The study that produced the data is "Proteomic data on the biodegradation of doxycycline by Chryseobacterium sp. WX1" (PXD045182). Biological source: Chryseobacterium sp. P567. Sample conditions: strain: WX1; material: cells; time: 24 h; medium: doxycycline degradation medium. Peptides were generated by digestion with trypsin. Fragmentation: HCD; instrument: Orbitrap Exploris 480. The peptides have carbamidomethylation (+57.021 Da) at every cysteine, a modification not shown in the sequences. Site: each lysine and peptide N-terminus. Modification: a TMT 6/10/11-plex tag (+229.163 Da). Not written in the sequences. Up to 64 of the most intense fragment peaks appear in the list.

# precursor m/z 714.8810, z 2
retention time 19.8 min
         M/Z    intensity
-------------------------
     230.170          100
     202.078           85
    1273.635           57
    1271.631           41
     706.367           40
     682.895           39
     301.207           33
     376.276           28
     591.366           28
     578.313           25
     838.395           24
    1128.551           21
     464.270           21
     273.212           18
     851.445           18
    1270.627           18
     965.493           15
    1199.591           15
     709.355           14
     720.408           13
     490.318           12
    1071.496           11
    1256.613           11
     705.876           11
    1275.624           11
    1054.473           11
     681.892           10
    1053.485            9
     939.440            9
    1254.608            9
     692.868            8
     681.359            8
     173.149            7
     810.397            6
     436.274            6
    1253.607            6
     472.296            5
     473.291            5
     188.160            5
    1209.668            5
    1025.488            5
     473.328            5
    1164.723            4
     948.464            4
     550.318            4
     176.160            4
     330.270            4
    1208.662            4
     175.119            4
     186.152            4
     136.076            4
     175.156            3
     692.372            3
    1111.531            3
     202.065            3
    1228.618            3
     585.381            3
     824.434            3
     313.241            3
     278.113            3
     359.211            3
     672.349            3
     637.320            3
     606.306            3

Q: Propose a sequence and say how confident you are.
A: {"AYNMETNK": "99%"}

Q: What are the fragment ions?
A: 230.17 [whole tag], 706.37 [parent-NH3++], 301.21 [b1+], 376.28 [y1+], 591.37 [y3+], 578.31 [b3+], 838.40 [b5+], 1128.55 [y7+], 464.27 [b2+], 273.21 [a1+], 851.45 [y5+], 965.49 [y6+], 709.36 [b4+], 720.41 [y4+], 490.32 [y2+], 705.88 [parent-H2O++], 1053.49 [b7+], 939.44 [b6+], 681.36 [a4+], 810.40 [a5+], 436.27 [a2+], 473.29 [y2-NH3+], 1025.49 [a7+], 948.46 [y6-NH3+], 550.32 [a3+], 136.08 [imm. Y], 1111.53 [y7-NH3+], 278.11 [internal YN]

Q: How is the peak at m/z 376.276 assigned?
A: The peak at m/z 376.276 is assigned to y1+, which represents the last residue (K), charge 1+.

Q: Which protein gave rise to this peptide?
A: Aconitate hydratase A (AOB46_09485, A0A0N0ZYA3, Chryseobacterium indologenes), residues 599 to 606 (other genes whose proteins hold it: 2).

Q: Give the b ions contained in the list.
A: b1, b2, b3, b4, b5, b6 and b7.

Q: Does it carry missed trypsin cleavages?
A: Missed cleavages: none.